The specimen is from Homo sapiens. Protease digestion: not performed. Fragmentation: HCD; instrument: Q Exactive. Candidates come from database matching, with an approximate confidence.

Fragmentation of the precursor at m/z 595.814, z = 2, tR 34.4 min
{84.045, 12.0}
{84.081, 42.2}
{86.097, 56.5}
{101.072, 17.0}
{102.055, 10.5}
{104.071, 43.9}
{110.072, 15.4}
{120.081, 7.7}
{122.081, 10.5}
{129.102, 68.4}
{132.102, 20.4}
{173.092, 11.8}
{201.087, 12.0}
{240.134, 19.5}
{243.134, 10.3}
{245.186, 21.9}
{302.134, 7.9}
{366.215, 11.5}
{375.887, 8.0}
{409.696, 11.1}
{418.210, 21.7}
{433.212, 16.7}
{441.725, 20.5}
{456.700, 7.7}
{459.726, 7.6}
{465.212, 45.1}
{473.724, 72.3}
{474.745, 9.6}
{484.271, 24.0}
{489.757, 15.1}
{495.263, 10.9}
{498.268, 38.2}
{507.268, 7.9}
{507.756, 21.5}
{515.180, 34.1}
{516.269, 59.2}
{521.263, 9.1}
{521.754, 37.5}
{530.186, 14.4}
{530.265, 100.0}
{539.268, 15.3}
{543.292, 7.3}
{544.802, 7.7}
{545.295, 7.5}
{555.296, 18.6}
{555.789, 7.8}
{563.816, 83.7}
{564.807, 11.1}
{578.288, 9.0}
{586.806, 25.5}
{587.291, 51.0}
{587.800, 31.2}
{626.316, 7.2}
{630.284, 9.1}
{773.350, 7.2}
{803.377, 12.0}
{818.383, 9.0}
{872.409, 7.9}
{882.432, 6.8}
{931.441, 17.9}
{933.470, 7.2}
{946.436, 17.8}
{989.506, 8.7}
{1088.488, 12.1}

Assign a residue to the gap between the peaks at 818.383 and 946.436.
Measured gap 128.053 versus residue mass 128.059: a match to glutamine (Q).

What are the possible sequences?
1. KEREM[+15.9949]QQLL [99%]

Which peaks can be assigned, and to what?
84.045 imm(E-H2O)
84.081 imm(K-NH3)
86.097 imm(L/I)
101.072 imm(Q)
102.055 imm(E)
132.102 y1
240.134 b2-H2O
245.186 y2
409.696 b6 2+
465.212 b7-NH3 2+
473.724 b7 2+
484.271 y4-NH3
521.263 b8-H2O 2+
521.754 b8-NH3 2+
530.265 b8 2+
543.292 b4
563.816 parent-CH4SO 2+
586.806 parent-H2O 2+
818.383 b6
933.470 y7
946.436 b7

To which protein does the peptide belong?
TNFAIP3-interacting protein 2 (TNIP2, Q8NFZ5), residues 104 to 112.